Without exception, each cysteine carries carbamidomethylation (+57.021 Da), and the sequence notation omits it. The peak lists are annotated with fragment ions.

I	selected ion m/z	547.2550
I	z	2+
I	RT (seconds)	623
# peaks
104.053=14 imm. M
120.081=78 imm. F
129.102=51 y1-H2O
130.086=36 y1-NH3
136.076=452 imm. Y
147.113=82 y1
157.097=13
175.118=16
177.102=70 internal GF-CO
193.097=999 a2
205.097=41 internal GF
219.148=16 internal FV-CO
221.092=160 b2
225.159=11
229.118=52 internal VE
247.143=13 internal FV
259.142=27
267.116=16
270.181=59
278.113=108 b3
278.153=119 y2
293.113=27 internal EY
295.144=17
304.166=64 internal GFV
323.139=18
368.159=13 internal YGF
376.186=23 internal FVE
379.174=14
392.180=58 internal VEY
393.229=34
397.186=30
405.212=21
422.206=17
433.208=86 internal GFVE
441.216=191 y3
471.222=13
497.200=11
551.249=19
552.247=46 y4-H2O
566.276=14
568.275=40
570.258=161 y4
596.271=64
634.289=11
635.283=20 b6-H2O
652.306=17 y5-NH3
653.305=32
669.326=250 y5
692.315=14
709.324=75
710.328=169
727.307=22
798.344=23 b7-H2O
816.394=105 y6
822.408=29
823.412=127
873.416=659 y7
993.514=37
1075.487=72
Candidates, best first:
- GYGFVEYMK, 0.99
Molecular formula: C52H72N10O14S | Monoisotopic mass: 1092.4950 Da | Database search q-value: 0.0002 | Order not fixed by the main ion series: G1-Y2

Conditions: Proteins were digested with trypsin. The instrument used was Orbitrap Fusion Lumos.